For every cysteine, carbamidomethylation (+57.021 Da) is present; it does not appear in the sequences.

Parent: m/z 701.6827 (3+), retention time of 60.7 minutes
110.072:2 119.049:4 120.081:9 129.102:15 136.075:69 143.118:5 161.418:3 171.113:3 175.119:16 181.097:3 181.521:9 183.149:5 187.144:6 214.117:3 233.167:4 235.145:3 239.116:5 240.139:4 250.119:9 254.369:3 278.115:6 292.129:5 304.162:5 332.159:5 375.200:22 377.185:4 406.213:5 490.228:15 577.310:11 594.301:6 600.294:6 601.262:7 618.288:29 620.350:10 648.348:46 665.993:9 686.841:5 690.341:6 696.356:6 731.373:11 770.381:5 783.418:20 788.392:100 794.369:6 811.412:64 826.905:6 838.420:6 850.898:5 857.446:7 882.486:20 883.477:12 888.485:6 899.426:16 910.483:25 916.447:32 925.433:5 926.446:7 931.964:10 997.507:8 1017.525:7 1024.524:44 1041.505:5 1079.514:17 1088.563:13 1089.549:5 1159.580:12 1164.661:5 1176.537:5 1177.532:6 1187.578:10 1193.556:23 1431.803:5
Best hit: RSLGYAYVNYQGIQDAER - very strong
Modified residues: none
Calculated mass: 2102.0181 Da
Intensity explained: 74%
Backbone bonds with an ion: 13 of 17
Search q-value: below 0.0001
Precursor neutral mass: 2102.026 Da
Matched peaks:
788.392 y7
136.075 immonium Y
811.412 b7
648.348 b6
1024.524 b9
916.447 y8
618.288 y5
910.483 b8
1193.556 y10
375.200 y3
882.486 a8
783.418 a7
1079.514 y9
175.119 y1
899.426 y8-17
490.228 y4
731.373 y6
577.310 b5
620.350 a6
1187.578 b10
250.119 internal NY-28
601.262 y5-17
594.301 b10^2
1177.532 y10-17 13C
278.115 internal NY
304.162 y2
406.213 b7^2
686.841 b12^2
1176.537 y10-17
292.129 internal YQ
143.118 internal LG-28
770.381 y7-18
377.185 internal YVN
214.117 internal VN
171.113 internal LG

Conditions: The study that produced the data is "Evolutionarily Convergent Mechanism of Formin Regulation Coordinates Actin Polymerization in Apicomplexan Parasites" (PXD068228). The material is from Toxoplasma gondii ME49. Sample details: strain: ME49; extract: in-gel tryptic digest. Cleaved with trypsin. Measured on Orbitrap Eclipse.